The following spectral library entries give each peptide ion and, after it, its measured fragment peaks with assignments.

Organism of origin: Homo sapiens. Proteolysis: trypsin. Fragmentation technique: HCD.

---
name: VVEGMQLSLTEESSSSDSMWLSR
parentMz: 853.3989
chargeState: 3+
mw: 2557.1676
data:
  147.114: 3
  171.149: 23  # a2
  175.119: 14  # y1
  199.145: 20  # b2
  213.087: 3  # internal TE-H2O
  213.992: 5
  231.098: 3  # internal TE
  232.003: 4
  255.020: 5
  256.004: 6
  259.094: 4  # internal EE
  262.151: 23  # y2
  279.019: 4
  284.010: 31
  297.031: 3
  313.024: 3
  315.041: 4
  327.127: 3
  328.115: 4
  328.188: 4  # b3
  360.140: 3  # internal TEE
  375.235: 27  # y3
  428.162: 4
  454.971: 6
  465.960: 4
  478.981: 4
  479.967: 6
  496.993: 25
  507.977: 6
  509.992: 100
  520.995: 4
  522.974: 7
  539.016: 4
  561.316: 27  # y4
  590.897: 23
  644.302: 5  # b6
  658.321: 4
  667.945: 14
  681.973: 5
  692.356: 5  # y5
  702.946: 4
  703.935: 5
  705.959: 5
  718.933: 7
  720.961: 19
  722.981: 4
  724.970: 13
  741.360: 5
  757.395: 14  # b7
  777.377: 4
  779.382: 25  # y6
  826.418: 5  # b8-H2O
  842.112: 4
  844.415: 5  # b8
  894.418: 23  # y7
  958.495: 4
  981.452: 31  # y8
  1037.541: 6
  1058.526: 4
  1068.478: 36  # y9
  1155.517: 18  # y10
  1242.547: 17  # y11
  1372.592: 6
  1452.526: 4
Certainty: secure, 99%

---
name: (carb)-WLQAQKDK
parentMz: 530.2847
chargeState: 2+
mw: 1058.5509
data:
  84.045: 14  # imm. Q-NH3
  84.082: 27  # imm. K-NH3
  86.097: 54  # imm. L/I
  101.072: 29  # imm. Q
  110.072: 8
  112.087: 7
  115.087: 10
  120.081: 38
  129.103: 68  # y1-H2O
  130.066: 17
  130.087: 18  # y1-NH3
  132.081: 7
  136.076: 11
  147.113: 23  # y1
  158.060: 6
  158.093: 8
  159.092: 73  # imm. W
  165.103: 7
  167.082: 10
  170.060: 9
  175.119: 38
  185.071: 7
  187.087: 100
  200.104: 12
  200.143: 8
  201.124: 9
  202.097: 28  # a1
  226.119: 11
  229.119: 8
  230.093: 59  # b1
  239.150: 8
  240.134: 9
  242.150: 9
  246.181: 6
  255.149: 17
  257.161: 10
  262.141: 14  # y2
  272.176: 35
  274.189: 9
  298.156: 13
  300.170: 7
  303.067: 24
  343.175: 12  # b2
  387.272: 8
  390.235: 17  # y3
  425.066: 7
  443.225: 6  # internal AQKD
  488.292: 7
  500.276: 9
  500.356: 11
  501.268: 7  # y4-NH3
  508.780: 6
  518.290: 7  # y4
  554.259: 7
  571.394: 16
  589.332: 30  # y5
  597.371: 6
  685.439: 10
  699.381: 9  # y6-H2O
  700.367: 25  # y6-NH3
  711.418: 10
  717.396: 22  # y6
  830.475: 26  # y7
  857.510: 6
Certainty: secure, 99%

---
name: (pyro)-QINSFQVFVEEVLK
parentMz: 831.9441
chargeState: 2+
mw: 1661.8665
data:
  101.072: 5  # imm. Q
  102.056: 4  # imm. E
  119.050: 6
  120.081: 29  # imm. F
  129.103: 8  # y1-H2O
  130.087: 5  # y1-NH3
  133.086: 11
  136.076: 16
  147.113: 16  # y1
  174.088: 9  # internal NS-CO
  184.072: 12  # internal NS-H2O
  185.129: 5
  185.165: 12  # internal VL-CO
  197.128: 17  # a2
  200.140: 4  # internal IN-CO
  201.124: 9  # internal VE-CO
  202.083: 9  # internal NS
  213.160: 5  # internal VL
  219.149: 4  # internal VF-CO
  225.124: 15  # b2
  228.135: 8  # internal IN
  229.118: 4  # internal VE
  247.145: 5  # internal VF
  260.196: 16  # y2
  276.135: 6  # internal FQ
  339.167: 31  # b3
  349.152: 4  # internal NSF
  358.172: 10
  359.263: 7  # y3
  381.175: 12
  398.205: 12  # a4
  408.188: 93  # b4-H2O
  426.198: 46  # b4
  457.236: 5
  488.307: 17  # y4
  505.233: 5
  527.260: 13
  528.246: 13
  543.256: 5
  545.269: 5  # a5
  555.255: 38  # b5-H2O
  573.264: 19  # b5
  604.299: 11
  617.349: 30  # y5
  683.310: 8  # b6-H2O
  701.323: 14  # b6
  713.377: 5
  716.420: 26  # y6
  732.372: 4
  782.490: 13
  800.393: 25  # b7
  863.489: 100  # y7
  865.486: 4
  903.538: 26
  929.489: 4
  947.455: 4  # b8
  962.561: 59  # y8
  1025.482: 4
  1073.594: 18  # y9-NH3
  1090.616: 62  # y9
  1092.607: 11
  1237.694: 16  # y10
  1238.679: 11
  1324.707: 5  # y11
Certainty: secure, 99%

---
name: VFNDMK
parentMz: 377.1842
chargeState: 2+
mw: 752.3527
data:
  120.081: 62  # imm. F
  126.063: 1
  129.102: 13  # y1-H2O
  130.087: 8  # y1-NH3
  136.076: 2
  147.113: 12  # y1
  149.024: 4
  150.989: 1
  156.138: 3
  165.486: 1
  170.061: 2
  175.119: 3
  176.107: 3
  184.072: 1
  213.993: 2
  216.725: 1
  219.149: 40  # a2
  221.127: 2
  230.077: 11  # internal ND
  240.136: 2
  247.144: 10  # b2
  248.143: 2
  255.155: 2
  256.002: 3
  260.143: 3  # y2-H2O
  262.118: 4  # internal FN
  265.381: 1
  274.013: 2
  276.166: 3
  278.153: 43  # y2
  283.143: 2
  283.792: 2
  284.010: 25
  286.158: 2
  293.606: 1
  313.023: 7
  334.956: 10
  338.182: 2
  359.067: 2
  361.118: 3  # internal NDM
  393.180: 12  # y3
  395.147: 2
  432.191: 2
  489.212: 3  # y4-H2O
  490.196: 8  # y4-NH3
  504.277: 10
  507.222: 52  # y4
  555.717: 2
  605.327: 4
  619.255: 2
  637.265: 3  # y5-NH3
  654.291: 100  # y5
  706.052: 3
Certainty: secure, 99%